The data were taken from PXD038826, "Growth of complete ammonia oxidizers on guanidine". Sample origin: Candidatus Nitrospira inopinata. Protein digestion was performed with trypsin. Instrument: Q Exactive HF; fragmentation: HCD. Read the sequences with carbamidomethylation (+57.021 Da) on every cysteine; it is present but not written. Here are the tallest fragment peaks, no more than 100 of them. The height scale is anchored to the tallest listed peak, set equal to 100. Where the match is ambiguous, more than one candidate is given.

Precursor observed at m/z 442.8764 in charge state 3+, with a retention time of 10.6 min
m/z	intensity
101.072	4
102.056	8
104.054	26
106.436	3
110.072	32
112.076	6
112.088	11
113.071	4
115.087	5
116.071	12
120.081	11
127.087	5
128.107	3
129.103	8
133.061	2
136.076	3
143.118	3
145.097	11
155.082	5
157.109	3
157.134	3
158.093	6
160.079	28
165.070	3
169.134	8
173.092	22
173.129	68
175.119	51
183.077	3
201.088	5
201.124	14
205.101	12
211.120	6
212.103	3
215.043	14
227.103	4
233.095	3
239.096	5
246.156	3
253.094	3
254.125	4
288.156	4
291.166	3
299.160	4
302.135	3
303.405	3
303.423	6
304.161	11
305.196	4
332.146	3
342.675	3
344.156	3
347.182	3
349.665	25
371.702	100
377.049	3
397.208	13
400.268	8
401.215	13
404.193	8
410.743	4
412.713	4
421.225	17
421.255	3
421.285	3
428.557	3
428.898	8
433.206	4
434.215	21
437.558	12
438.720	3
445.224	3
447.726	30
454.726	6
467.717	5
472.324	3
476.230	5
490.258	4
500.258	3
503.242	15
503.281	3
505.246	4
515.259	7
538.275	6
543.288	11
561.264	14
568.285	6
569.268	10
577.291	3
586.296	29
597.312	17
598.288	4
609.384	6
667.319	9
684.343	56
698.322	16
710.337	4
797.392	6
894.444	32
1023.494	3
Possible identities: {"MTAEPVHQEER": "firm, 99%"}
Monoisotopic mass: 1325.6034 Da; Precursor error: +3.0 ppm; Backbone bonds with an ion: 10 of 10; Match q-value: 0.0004; Protein match: MEKHLA domain-containing protein (NITINOP_0798, A0A0S4KQZ1); Protein's organism: Candidatus Nitrospira; Neutral mass: 1325.607 Da
Fragment ions:
101.07 imm Q
102.06 imm E
104.05 imm M
110.07 imm H
112.09 imm R-NH3
157.11 y1-H2O
158.09 y1-NH3
175.12 y1
205.10 a2
233.10 b2
302.14 int. TAE
304.16 y2
349.67 y5++
397.21 int. AEPV
433.21 y3
438.72 y7-H2O++
447.73 y7++
503.24 y8-H2O++
561.26 y4
598.29 y10++
698.32 y5
797.39 y6
894.44 y7
1023.49 y8